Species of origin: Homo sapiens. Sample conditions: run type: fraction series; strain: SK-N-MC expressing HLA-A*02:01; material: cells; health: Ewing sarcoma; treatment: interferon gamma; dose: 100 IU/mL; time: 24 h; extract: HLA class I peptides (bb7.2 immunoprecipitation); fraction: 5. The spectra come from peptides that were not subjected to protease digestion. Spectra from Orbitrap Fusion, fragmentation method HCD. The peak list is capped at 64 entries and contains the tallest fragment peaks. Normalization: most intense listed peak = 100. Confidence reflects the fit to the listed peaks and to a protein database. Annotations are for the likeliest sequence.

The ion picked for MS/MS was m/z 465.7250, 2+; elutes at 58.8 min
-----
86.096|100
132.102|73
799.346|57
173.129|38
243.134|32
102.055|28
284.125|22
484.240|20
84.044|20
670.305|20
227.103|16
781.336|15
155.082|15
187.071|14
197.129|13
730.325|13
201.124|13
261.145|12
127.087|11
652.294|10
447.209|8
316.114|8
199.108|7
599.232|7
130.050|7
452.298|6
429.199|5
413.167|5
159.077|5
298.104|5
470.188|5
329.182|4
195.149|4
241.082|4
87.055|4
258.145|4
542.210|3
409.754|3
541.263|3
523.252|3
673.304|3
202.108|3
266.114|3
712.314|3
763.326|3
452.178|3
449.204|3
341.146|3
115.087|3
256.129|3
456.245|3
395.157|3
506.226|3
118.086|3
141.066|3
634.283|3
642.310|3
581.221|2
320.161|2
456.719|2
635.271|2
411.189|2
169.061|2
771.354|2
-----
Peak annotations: 132.102 -> y1 | 261.145 -> y2 | 447.209 -> y4 | 673.304 -> y6 | 730.325 -> y7 | 201.124 -> b2 | 258.145 -> b3 | 484.240 -> b5 | 541.263 -> b6 | 670.305 -> b7 | 799.346 -> b8 | 243.134 -> y2-H2O | 429.199 -> y4-H2O | 712.314 -> y7-H2O | 523.252 -> b6-H2O | 652.294 -> b7-H2O | 781.336 -> b8-H2O | 173.129 -> a2 | 456.245 -> a5 | 642.310 -> a7 | 771.354 -> a8 | 456.719 -> precursor-H2O++ | 127.087 -> internal GP-CO | 155.082 -> internal GP | 159.077 -> internal EG-CO | 169.061 -> internal EG-H2O | 187.071 -> internal EG | 199.108 -> internal PE-CO | 227.103 -> internal PE | 266.114 -> internal GPE-H2O | 284.125 -> internal GPE | 298.104 -> internal EGE-H2O | 316.114 -> internal EGE | 341.146 -> internal GPEG | 413.167 -> internal PEGE | 542.210 -> internal PEGEE | 84.044 -> immonium E-H2O | 86.096 -> immonium L/I | 102.055 -> immonium E
Putative peptide: SLGPEGEEL (very high)
Molecular formula: C39H63N9O17
Monoisotopic mass: 929.4342 Da
Precursor error: +1.3 ppm
Cleavages seen: 6 of 8
Protein's organism: Homo sapiens
Order taken from the database: S1-L2, P4-E5